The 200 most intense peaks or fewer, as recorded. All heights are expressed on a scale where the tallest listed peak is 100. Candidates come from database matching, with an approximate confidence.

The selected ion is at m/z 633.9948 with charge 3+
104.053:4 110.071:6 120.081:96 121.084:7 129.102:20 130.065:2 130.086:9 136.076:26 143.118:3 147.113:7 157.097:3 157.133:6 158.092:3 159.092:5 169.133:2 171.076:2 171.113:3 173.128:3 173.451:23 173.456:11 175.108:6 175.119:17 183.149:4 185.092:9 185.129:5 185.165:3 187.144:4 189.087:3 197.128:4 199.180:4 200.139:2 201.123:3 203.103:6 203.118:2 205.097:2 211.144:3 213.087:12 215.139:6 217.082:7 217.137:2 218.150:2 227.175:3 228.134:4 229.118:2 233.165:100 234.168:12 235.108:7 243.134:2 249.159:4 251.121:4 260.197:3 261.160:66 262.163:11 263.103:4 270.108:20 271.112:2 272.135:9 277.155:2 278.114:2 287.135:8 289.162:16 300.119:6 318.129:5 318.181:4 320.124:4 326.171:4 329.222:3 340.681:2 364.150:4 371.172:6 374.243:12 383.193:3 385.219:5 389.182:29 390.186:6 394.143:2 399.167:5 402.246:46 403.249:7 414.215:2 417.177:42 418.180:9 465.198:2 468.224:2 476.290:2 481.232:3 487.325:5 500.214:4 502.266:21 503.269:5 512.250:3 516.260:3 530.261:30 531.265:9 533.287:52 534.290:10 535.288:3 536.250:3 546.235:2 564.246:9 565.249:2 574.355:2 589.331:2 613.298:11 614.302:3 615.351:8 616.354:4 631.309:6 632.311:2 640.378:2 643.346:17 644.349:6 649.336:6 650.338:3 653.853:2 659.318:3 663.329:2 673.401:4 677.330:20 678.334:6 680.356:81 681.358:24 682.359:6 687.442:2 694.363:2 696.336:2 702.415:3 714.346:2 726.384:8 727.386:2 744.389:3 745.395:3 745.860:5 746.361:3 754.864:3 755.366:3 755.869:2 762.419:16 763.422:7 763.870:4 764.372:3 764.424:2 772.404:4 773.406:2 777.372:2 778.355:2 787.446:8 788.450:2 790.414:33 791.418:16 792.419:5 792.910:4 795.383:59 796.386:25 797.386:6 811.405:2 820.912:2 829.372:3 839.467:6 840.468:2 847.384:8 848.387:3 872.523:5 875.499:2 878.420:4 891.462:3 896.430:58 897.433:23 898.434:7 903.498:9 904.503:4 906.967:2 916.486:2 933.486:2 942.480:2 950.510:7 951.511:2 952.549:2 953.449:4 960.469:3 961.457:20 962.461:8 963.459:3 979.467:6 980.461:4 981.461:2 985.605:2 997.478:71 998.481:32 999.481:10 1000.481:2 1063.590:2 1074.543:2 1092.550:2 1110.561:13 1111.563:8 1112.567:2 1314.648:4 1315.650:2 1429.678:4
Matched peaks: 175.119 [y1 +R], 289.162 [y2 +N], 402.246 [y3 +L], 533.287 [y4 +M], 680.356 [y5 +F], 340.681 [y5^2+], 795.383 [y6 +D], 896.430 [y7 +T], 997.478 [y8 +T], 1110.561 [y9 +I], 1314.648 [y11 +GF], 1429.678 [y12 +D], 763.870 [y13^2+ +P], 261.160 [b2 +FI], 374.243 [b3 +L], 643.346 [b6 +PDG], 790.414 [b7 +F], 903.498 [b8 +I], 158.092 [y1-NH3], 272.135 [y2-NH3], 385.219 [y3-NH3], 516.260 [y4-NH3], 663.329 [y5-NH3], 777.372 [y6-H2O], 778.355 [y6-NH3], 878.420 [y7-H2O], 979.467 [y8-H2O], 1092.550 [y9-H2O], 754.864 [y13-H2O^2+], 811.405 [y14-H2O^2+], 772.404 [b7-H2O], 233.165 [a2], 615.351 [a6], 762.419 [a7], 875.499 [a8], 175.108 [int TT-CO], 183.149 [int LP-CO], 185.092 [int PD-CO], 187.144 [int IT-CO], 189.087 [int TD-CO], 197.128 [int IT-H2O], 199.180 [int IL-CO], 200.139 [int LN-CO], 203.103 [int TT], 205.097 [int GF], 211.144 [int LP], 213.087 [int PD], 215.139 [int IT], 217.082 [int TD], 227.175 [int IL], 228.134 [int LN], 235.108 [int DF-CO], 263.103 [int DF], 270.108 [int PDG], 300.119 [int TTD-H2O], 318.129 [int TTD], 318.181 [int GFI], 320.124 [int DGF], 326.171 [int LPD], 364.150 [int TDF], 383.193 [int LPDG], 394.143 [int DFM], 417.177 [int PDGF], 465.198 [int TTDF], 530.261 [int PDGFI], 631.309 [int PDGFIT], 104.053 [immonium M], 120.081 [immonium F], 121.084 [immonium F isotope], 234.168 [a2 isotope], 262.163 [b2 isotope], 271.112 [int PDG isotope], 403.249 [y3 isotope], 418.180 [int PDGF isotope], 531.265 [int PDGFI isotope], 534.290 [y4 isotope], 535.288 [y4 2nd isotope], 616.354 [a6 isotope], 632.311 [int PDGFIT isotope], 644.349 [b6 isotope], 681.358 [y5 isotope], 682.359 [y5 2nd isotope], 755.366 [y13-H2O^2+ isotope], 755.869 [y13-H2O^2+ 2nd isotope], 763.422 [a7 isotope], 764.372 [y13^2+ isotope], 764.424 [a7 2nd isotope], 773.406 [b7-H2O isotope], 791.418 [b7 isotope], 792.419 [b7 2nd isotope], 796.386 [y6 isotope], 797.386 [y6 2nd isotope], 897.433 [y7 isotope], 898.434 [y7 2nd isotope], 904.503 [b8 isotope], 998.481 [y8 isotope], 999.481 [y8 2nd isotope], 1000.481 [y8 3rd isotope], 1111.563 [y9 isotope], 1112.567 [y9 2nd isotope], 1315.650 [y11 isotope]
Interpretation: FILPDGFITTDFMLNR, probability 99%
Mass error: +1.3 ppm
Bonds covered: 14 of 15
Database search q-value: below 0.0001
Protein's organism: Sulfurospirillum multivorans
Neutral mass: 1898.963 Da
Order taken from the database: F1-I2

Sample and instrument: Species listed for the study: Sulfurospirillum multivorans and Sulfurospirillum cavolei NBRC 109482. Experimental condition: material: cells; extract: crude extract, short SDS gel cleanup. Protease used: trypsin. Tandem mass spectra were obtained on Orbitrap Fusion by means of HCD fragmentation.